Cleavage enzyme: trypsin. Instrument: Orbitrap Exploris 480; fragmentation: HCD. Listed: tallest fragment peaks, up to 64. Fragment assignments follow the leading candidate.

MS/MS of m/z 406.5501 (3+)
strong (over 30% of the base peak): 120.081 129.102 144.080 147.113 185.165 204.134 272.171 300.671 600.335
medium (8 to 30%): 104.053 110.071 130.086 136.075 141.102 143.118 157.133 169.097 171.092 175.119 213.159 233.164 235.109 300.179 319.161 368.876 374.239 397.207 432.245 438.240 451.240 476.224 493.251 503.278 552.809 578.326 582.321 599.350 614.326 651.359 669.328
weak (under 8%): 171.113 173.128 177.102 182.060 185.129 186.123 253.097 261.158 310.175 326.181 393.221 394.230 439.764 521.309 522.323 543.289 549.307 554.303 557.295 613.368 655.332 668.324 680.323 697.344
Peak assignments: 147.11 [y1 +K] | 204.13 [y2 +G] | 374.24 [y4 +GI] | 521.31 [y5 +F] | 261.16 [y5^2] | 578.33 [y6 +G] | 493.25 [b5] | 697.34 [b7 +FG] | 129.10 [y1-H2O] | 130.09 [y1-NH3] | 186.12 [y2-H2O] | 476.22 [b5-NH3] | 120.08 [imm(F)]
Likeliest peptide: N(-17.03)ARPAFGFGIGK, 70%
Neutral mass: 1216.628 Da